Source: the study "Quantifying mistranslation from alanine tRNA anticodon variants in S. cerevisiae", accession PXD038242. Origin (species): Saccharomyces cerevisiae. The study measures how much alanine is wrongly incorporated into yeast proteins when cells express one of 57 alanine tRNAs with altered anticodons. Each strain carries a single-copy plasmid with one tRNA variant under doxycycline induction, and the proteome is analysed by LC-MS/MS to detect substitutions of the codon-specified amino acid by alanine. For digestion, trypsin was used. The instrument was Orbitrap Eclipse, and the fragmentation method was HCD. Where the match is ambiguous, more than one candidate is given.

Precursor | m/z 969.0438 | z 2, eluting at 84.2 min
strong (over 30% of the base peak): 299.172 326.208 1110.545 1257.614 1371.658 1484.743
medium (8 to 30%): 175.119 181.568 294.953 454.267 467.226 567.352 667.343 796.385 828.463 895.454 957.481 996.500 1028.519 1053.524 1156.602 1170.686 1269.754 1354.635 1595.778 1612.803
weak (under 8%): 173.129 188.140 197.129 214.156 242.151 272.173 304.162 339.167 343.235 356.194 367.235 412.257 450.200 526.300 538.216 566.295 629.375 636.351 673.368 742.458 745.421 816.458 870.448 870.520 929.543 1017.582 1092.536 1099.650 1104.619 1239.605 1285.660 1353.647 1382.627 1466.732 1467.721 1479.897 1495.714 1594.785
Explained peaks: 175.119: y1 +R; 745.421: y6; 816.458: y7 +A; 929.543: y8 +L; 1099.650: y9 +K[Acetyl]; 1170.686: y10 +A; 1269.754: y11 +V; 1479.897: y13 +PL; 538.216: b5-NH3; 673.368: b12-NH3^2+
Putative peptide: LDDNPLVAK[Acetyl]LAK[Acetyl]ESLAR
Certainty: 40%
Measured neutral mass: 1936.073 Da